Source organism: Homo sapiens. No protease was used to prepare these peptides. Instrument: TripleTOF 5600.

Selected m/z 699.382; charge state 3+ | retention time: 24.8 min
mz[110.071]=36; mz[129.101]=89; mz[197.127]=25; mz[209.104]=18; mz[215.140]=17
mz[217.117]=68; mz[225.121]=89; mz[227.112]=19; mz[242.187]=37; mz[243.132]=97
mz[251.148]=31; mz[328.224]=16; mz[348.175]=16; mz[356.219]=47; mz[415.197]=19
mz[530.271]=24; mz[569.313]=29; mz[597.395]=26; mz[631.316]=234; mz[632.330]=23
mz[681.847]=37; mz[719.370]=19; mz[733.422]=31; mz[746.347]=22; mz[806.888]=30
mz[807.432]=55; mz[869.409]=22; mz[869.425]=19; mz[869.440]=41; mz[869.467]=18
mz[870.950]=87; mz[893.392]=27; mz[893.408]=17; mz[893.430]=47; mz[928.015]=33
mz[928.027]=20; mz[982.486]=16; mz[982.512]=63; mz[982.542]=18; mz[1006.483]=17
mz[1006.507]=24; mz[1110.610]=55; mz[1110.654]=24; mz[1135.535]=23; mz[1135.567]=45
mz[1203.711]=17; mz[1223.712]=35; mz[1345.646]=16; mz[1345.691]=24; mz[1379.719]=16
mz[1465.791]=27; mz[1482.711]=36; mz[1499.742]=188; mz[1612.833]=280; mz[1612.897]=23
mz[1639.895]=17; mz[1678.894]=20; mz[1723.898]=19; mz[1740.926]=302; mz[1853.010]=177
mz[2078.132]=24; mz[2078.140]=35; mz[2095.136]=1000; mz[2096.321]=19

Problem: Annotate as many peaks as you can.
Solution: 110.071 imm H, 209.104 internal HA, 215.140 a2, 217.117 y2, 225.121 b2-H2O, 242.187 internal LK, 243.132 b2, 251.148 internal IH, 328.224 a3, 356.219 b3, 597.395 b5, 631.316 y6, 632.330 y6 isotope, 681.847 y12(2+), 733.422 b12(2+), 746.347 y7, 806.888 y14(2+), 870.950 y15(2+), 893.408 y8, 1006.507 y9, 1135.535 y10, 1203.711 b10, 1345.646 y12-NH3, 1465.791 b12, 1482.711 y13-NH3, 1499.742 y13, 1612.833 y14, 1723.898 y15-NH3, 1740.926 y15

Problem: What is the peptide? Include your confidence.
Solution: [Acetyl]-SILKIHAREIFDSRGNPT, 0.99